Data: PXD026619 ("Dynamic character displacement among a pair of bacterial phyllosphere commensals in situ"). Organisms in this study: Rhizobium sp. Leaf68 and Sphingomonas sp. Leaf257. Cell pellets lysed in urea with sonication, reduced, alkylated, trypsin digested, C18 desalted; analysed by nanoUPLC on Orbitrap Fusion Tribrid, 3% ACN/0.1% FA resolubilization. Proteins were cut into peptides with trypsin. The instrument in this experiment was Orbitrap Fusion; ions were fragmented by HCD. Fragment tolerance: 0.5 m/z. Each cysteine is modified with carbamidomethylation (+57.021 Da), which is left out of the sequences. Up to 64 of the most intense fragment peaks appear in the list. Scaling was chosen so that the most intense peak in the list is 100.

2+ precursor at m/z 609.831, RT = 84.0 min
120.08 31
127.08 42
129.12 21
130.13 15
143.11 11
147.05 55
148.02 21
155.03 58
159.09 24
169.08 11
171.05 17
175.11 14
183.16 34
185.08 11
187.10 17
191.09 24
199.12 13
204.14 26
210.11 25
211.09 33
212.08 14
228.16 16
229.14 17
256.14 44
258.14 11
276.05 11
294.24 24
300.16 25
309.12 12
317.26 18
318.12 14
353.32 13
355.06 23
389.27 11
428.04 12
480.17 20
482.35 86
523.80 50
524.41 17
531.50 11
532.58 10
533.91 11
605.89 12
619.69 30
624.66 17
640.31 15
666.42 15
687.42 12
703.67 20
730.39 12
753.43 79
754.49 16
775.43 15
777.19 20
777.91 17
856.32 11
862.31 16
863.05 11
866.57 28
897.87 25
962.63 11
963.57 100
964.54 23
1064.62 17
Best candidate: GPTPLSWYLGK (prob. 99%)
Chemical formula: C59H87N13O15; Monoisotopic mass: 1217.6445 Da; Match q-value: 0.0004; Measured neutral mass: 1217.647 Da; Stretches of unproven order: G1-P2
Fragment assignments:
y1: 147.05
y2: 204.14
y3: 317.26
y4: 480.17
y5: 666.42
y6: 753.43
y7: 866.57
y8: 963.57
y8^2: 482.35
y9: 1064.62
b2: 155.03
b3: 256.14
b4: 353.32
y1-H2O: 129.12
y2-NH3: 187.10
y3-NH3: 300.16
a2: 127.08
a3: 228.16
Imm-W: 159.09
y6 13C: 754.49
y8 13C: 964.54